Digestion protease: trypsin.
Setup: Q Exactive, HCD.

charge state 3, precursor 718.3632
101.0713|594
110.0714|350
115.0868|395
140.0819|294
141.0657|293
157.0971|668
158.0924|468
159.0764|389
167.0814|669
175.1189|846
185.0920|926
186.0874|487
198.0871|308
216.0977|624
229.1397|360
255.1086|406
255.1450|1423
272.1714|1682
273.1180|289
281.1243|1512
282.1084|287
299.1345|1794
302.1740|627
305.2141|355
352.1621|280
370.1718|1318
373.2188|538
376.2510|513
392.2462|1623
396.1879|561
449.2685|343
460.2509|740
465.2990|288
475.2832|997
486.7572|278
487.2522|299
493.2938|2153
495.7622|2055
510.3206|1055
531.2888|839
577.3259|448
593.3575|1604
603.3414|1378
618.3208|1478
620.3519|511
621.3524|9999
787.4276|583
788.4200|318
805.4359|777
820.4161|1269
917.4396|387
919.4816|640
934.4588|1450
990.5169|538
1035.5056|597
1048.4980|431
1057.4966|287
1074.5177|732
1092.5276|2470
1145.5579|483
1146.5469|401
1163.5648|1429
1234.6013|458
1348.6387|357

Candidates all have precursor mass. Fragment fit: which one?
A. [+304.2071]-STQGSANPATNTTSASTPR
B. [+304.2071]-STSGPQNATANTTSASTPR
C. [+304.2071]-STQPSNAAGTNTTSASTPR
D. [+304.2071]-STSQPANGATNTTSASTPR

The answer is C. For the b and y ions, the match counts are 12 for A, 10 for B, 19 for C and 15 for D.

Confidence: very strong
Fragment assignments:
m/z 101.0713: immonium Q
m/z 141.0657: internal GT-H2O
m/z 157.0971: internal PS-CO
m/z 158.0924: y1-NH3
m/z 159.0764: internal GT
m/z 167.0814: internal PS-H2O
m/z 175.1189: y1
m/z 185.0920: internal PS
m/z 186.0874: internal NA
m/z 198.0871: internal TN-H2O
m/z 216.0977: internal TN
m/z 255.1086: internal SNA-H2O
m/z 255.1450: y2-NH3
m/z 272.1714: y2
m/z 273.1180: internal SNA
m/z 281.1243: internal PSN-H2O
m/z 299.1345: internal PSN
m/z 305.2141: cleaved tag
m/z 370.1718: internal PSNA
m/z 373.2188: y3
m/z 392.2462: b1
m/z 460.2509: y4
m/z 465.2990: a2
m/z 475.2832: b2-H2O
m/z 493.2938: b2
m/z 531.2888: y5
m/z 593.3575: a3
m/z 603.3414: b3-H2O
m/z 618.3208: y6
m/z 621.3524: b3
m/z 787.4276: b5-H2O
m/z 805.4359: b5
m/z 820.4161: y8
m/z 917.4396: y9-NH3
m/z 919.4816: b6
m/z 934.4588: y9
m/z 990.5169: b7
m/z 1035.5056: y10
m/z 1074.5177: y11-H2O
m/z 1092.5276: y11
m/z 1145.5579: y12-H2O
m/z 1146.5469: y12-NH3
m/z 1163.5648: y12
m/z 1234.6013: y13
m/z 1348.6387: y14